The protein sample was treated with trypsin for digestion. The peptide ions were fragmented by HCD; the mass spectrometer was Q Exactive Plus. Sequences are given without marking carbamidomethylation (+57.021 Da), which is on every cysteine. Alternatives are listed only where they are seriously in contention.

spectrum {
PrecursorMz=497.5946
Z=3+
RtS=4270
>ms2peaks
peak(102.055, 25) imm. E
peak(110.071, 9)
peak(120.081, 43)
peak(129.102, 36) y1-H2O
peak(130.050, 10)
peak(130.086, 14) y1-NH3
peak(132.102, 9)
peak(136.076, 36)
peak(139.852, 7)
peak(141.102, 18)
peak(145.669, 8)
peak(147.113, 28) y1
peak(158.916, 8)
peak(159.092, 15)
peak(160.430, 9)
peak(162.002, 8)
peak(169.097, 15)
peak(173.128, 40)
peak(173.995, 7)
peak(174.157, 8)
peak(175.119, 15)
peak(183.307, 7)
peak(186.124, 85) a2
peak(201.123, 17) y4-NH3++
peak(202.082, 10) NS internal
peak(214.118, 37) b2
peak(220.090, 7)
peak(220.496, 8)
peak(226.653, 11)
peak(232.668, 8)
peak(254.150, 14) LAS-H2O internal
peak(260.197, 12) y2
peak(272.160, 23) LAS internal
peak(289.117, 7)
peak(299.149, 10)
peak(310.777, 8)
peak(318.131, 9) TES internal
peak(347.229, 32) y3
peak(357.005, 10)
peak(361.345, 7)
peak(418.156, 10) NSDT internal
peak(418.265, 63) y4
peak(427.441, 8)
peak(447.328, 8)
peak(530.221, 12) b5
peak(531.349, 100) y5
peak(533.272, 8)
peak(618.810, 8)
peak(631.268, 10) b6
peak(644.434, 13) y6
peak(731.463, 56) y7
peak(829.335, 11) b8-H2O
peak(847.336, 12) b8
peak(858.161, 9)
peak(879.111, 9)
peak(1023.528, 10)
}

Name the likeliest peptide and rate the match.
NVNSDTESILASLK, 99%

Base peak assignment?
Peak m/z 531.349 -> y5: the last 5 residues (LASLK), charge 1+.

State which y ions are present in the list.
y1, y2, y3, y4, y5, y6 and y7.

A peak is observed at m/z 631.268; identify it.
Peak m/z 631.268 -> b6: the first 6 residues (NVNSDT), charge 1+.